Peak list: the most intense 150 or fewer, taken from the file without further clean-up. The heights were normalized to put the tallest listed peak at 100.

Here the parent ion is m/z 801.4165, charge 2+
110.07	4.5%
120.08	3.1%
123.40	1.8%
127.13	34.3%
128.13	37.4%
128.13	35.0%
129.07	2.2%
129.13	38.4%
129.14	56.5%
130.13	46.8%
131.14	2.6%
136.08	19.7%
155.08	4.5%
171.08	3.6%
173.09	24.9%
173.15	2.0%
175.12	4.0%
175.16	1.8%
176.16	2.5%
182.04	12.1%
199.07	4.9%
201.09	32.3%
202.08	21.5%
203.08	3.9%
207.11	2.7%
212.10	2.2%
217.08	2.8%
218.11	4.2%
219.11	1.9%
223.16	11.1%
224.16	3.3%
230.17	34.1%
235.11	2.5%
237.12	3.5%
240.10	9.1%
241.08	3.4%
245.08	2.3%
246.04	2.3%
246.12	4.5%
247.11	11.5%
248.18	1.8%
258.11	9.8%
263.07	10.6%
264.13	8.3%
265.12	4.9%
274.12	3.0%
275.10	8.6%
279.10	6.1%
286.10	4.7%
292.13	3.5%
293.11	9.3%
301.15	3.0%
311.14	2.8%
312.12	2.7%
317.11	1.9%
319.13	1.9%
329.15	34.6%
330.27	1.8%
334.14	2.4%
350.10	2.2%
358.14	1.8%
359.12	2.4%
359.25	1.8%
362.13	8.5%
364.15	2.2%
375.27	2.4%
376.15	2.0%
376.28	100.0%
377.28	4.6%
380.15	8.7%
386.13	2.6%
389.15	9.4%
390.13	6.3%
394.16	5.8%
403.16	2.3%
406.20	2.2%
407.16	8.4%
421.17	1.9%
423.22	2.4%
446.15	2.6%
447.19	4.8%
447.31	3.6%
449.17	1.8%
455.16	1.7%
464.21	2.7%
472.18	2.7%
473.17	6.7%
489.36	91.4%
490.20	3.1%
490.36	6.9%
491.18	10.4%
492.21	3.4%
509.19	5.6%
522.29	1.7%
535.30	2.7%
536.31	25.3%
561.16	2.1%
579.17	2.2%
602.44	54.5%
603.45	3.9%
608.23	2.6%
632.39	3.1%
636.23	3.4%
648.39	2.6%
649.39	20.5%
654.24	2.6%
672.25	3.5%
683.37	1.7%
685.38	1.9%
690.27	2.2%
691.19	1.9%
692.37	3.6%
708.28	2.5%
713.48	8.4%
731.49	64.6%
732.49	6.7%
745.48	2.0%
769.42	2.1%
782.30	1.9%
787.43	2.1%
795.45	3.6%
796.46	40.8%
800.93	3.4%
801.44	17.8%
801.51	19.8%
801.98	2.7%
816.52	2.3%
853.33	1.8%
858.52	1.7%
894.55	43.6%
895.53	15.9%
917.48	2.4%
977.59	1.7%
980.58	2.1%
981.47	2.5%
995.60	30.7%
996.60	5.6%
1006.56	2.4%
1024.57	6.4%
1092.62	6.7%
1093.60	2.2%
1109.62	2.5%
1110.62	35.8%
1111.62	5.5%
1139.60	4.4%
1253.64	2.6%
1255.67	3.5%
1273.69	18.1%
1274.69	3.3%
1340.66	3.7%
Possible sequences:
- AEQYDTYEIIK[TMT6plex] [confident, 99%]
Modifications: a TMT 6/10/11-plex tag on K11
Elemental formula: C70[13C]4H113N14[15N]O24
Theoretical neutral mass: 1600.8187 Da
Precursor error: -0.2 ppm
Bonds covered: 9 of 10
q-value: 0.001
Precursor neutral mass: 1600.818 Da
Stretches of unproven order: A1-E2
Fragment annotation:
376.28	y1+ +K[TMT6plex]
489.36	y2+ +I
602.44	y3+ +I
731.49	y4+ +E
894.55	y5+ +Y
995.60	y6+ +T
1110.62	y7+ +D
1273.69	y8+ +Y
201.09	b2+ +AE
329.15	b3+ +Q
492.21	b4+ +Y
708.28	b6+ +DT
359.25	y1-NH3+
713.48	y4-H2O+
977.59	y6-H2O+
1092.62	y7-H2O+
1093.60	y7-NH3+
1255.67	y8-H2O+
692.37	y9-H2O++
311.14	b3-H2O+
312.12	b3-NH3+
690.27	b6-H2O+
853.33	b7-H2O+
173.09	a2+
301.15	a3+
464.21	a4+
199.07	internal DT-H2O
217.08	internal DT
237.12	internal TY-CO
240.10	internal EQ-H2O
247.11	internal TY-H2O
258.11	internal EQ
264.13	internal QY-CO
265.12	internal TY
275.10	internal YE-H2O
279.10	internal YD
292.13	internal QY
293.11	internal YE
362.13	internal YDT-H2O
376.15	internal TYE-H2O
380.15	internal YDT
394.16	internal TYE
403.16	internal EQY-H2O
406.20	internal YEI
407.16	internal QYD
421.17	internal EQY
509.19	internal DTYE
136.08	Imm-Y
230.17	cleaved tag
127.13	reporter
128.13	reporter
128.13	reporter
129.13	reporter
129.14	reporter
130.13	reporter
131.14	reporter
377.28	y1+ iso1
490.36	y2+ iso1
603.45	y3+ iso1
732.49	y4+ iso1
996.60	y6+ iso1
1111.62	y7+ iso1
1274.69	y8+ iso1

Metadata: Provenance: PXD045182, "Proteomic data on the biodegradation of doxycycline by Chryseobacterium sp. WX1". The sample was sourced from Chryseobacterium sp. P567. Sample conditions: strain: WX1; material: cells; time: 24 h; medium: doxycycline degradation medium. The protease used was trypsin. Acquisition details: instrument Orbitrap Exploris 480, fragmentation HCD.